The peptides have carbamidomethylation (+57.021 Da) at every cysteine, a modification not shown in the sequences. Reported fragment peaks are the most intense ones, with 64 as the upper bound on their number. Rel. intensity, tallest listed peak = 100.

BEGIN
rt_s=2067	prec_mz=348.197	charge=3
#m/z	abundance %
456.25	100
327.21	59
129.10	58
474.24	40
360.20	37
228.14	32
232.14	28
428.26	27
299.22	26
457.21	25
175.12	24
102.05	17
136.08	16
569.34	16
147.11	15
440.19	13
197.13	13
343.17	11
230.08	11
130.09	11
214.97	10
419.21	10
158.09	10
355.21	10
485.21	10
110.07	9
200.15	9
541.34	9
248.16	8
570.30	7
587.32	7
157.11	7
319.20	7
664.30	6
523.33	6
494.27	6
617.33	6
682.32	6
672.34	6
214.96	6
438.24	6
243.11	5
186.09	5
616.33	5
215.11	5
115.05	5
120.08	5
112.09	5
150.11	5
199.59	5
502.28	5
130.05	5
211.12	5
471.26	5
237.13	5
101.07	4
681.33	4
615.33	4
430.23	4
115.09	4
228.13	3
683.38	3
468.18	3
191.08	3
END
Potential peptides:
1. RAVELNQGR (very high)
PTMs: none; Chemical formula: C42H75N17O14; Calculated monoisotopic mass: 1041.5679 Da; Explained intensity: 63%; Bond coverage: 7 of 8; Order not shown by the fragments: R1-A2
Peak assignments:
- 456.25: b4
- 327.21: b3
- 474.24: y4
- 360.20: y3
- 228.14: b2
- 232.14: y2
- 428.26: a4
- 299.22: a3
- 457.21: y4-NH3
- 175.12: y1
- 102.05: immonium E
- 569.34: b5
- 343.17: y3-NH3
- 158.09: y1-NH3
- 200.15: a2
- 541.34: a5
- 570.30: y5-NH3
- 587.32: y5
- 157.11: y1-H2O
- 438.24: b4-H2O
- 243.11: internal NQ
- 186.09: internal QG
- 215.11: y2-NH3
- 112.09: immonium R-NH3
- 211.12: b2-NH3
- 101.07: immonium Q
- 228.13: internal LN
- 683.38: b6

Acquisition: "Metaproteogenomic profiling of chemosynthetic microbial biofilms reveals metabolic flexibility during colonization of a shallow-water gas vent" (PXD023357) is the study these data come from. Conditions of this sample: organism: microbial mat metagenome (Epsilon- and Gammaproteobacteria); material: filamentous microbial biofilm; setting: shallow-water marine gas vent, about 3 m depth; extract: total protein, Laemmli buffer and urea, in-gel trypsin digest; method: label-free nanoLC-MS/MS, C18, Q Exactive HF, data-dependent acquisition. The peptides result from digestion with trypsin.